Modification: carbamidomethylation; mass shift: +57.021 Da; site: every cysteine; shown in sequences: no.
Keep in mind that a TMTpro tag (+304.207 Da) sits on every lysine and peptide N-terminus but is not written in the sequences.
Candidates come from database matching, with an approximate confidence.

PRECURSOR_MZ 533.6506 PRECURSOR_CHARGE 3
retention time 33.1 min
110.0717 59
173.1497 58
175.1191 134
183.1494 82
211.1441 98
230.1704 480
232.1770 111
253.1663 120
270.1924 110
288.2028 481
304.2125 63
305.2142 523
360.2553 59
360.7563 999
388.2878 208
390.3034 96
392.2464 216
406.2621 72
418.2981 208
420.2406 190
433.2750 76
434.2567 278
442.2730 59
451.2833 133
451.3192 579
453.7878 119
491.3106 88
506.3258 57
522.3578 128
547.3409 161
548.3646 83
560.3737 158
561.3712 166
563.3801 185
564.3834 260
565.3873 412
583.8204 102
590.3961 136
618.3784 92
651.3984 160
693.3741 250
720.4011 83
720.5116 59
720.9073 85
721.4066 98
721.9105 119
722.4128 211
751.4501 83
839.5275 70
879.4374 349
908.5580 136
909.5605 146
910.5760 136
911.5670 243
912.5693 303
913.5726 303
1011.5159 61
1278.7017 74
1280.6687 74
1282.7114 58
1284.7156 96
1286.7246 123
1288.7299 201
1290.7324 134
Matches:
  SVSDADIRK [0.99]
Calculated monoisotopic mass: 1597.9285 Da; Precursor mass error: +0.9 ppm; Observed mass: 1597.930 Da
Marked peaks:
110.0717 59 none
173.1497 58 none
175.1191 134 none
183.1494 82 none
211.1441 98 none
230.1704 480 none
232.1770 111 none
253.1663 120 none
270.1924 110 none
288.2028 481 none
304.2125 63 y2²⁺
305.2142 523 intact tag
360.2553 59 none
360.7563 999 y3²⁺
388.2878 208 none
390.3034 96 none
392.2464 216 b1
406.2621 72 none
418.2981 208 none
420.2406 190 none
433.2750 76 none
434.2567 278 none
442.2730 59 none
451.2833 133 none
451.3192 579 y1
453.7878 119 y5²⁺
491.3106 88 b2
506.3258 57 none
522.3578 128 none
547.3409 161 none
548.3646 83 none
560.3737 158 none
561.3712 166 none
563.3801 185 none
564.3834 260 none
565.3873 412 none
583.8204 102 none
590.3961 136 y2-NH3
618.3784 92 none
651.3984 160 none
693.3741 250 b4
720.4011 83 none
720.5116 59 y3
720.9073 85 none
721.4066 98 none
721.9105 119 none
722.4128 211 none
751.4501 83 none
839.5275 70 none
879.4374 349 b6
908.5580 136 none
909.5605 146 none
910.5760 136 none
911.5670 243 none
912.5693 303 none
913.5726 303 none
1011.5159 61 none
1278.7017 74 none
1280.6687 74 none
1282.7114 58 none
1284.7156 96 none
1286.7246 123 none
1288.7299 201 none
1290.7324 134 none

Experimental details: The material is from Arabidopsis thaliana. The sample: material: seedlings; medium: MS solid medium. Protein cleavage by trypsin. The instrument in this experiment was Q Exactive HF; ions were fragmented by HCD.